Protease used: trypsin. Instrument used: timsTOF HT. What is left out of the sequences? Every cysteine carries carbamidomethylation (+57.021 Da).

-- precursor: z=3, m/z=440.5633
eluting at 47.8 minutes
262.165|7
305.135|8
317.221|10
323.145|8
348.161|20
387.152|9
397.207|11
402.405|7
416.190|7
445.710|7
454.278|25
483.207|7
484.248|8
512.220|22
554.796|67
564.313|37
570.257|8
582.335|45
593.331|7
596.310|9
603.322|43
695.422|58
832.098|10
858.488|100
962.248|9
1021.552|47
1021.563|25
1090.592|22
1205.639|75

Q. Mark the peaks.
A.
317.221: y3 +GLK
454.278: y4 +H
582.335: y5 +Q
695.422: y6 +I
858.488: y7 +Y
1021.552: y8 +Y
554.796: y9^2+ +S
1205.639: y10 +P
603.322: y10^2+
323.145: internal-QHG

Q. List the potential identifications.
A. GGPSYYIQHGLK [99%]

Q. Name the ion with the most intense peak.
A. m/z: 858.488 | Ion: y7 | Description: the last 7 residues (YIQHGLK), charge 1+

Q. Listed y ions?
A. y3, y4, y5, y6, y7, y8, y9 and y10.